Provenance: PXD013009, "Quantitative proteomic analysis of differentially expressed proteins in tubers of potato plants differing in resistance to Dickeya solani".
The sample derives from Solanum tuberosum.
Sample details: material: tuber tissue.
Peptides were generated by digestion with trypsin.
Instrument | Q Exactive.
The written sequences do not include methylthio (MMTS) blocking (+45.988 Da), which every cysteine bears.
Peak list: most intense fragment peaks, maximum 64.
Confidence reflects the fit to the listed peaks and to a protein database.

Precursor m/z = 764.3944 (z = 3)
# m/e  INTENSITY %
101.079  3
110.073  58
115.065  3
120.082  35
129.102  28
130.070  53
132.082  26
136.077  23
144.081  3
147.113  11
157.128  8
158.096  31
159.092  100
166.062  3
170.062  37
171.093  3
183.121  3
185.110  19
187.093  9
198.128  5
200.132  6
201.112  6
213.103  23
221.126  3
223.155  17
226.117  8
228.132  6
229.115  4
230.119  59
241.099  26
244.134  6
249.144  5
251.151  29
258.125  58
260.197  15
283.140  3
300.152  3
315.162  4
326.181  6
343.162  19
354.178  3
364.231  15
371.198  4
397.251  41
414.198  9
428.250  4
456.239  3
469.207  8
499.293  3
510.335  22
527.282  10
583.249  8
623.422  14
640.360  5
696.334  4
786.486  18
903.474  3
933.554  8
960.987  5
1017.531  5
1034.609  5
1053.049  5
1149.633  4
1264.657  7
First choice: WAIDNLADKDDTFYIIHIK, probability 99%
Modified residues: none
Monoisotopic mass: 2290.1634 Da
Error: -0.9 ppm
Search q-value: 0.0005
Observed mass: 2290.161 Da
Residues whose order the peaks leave open: N5-K9, I16-H17
Peak labels:
* 159.092 = W immonium
* 258.125 = b2
* 110.073 = H immonium
* 120.082 = F immonium
* 251.151 = internal IH
* 129.102 = y1-H2O
* 136.077 = Y immonium
* 510.335 = y4
* 343.162 = internal IDN
* 786.486 = y6
* 223.155 = internal IH-CO
* 260.197 = y2
* 364.231 = internal IIH
* 623.422 = y5
* 147.113 = y1
* 414.198 = internal AIDN
* 583.249 = b5-NH3
* 933.554 = y7
* 1264.657 = y10
* 1017.531 = y17²⁺
* 960.987 = y16²⁺
* 1053.049 = y18²⁺
* 1034.609 = y8
* 1149.633 = y9
* 696.334 = b6-NH3
* 428.250 = internal LADK
* 903.474 = y15²⁺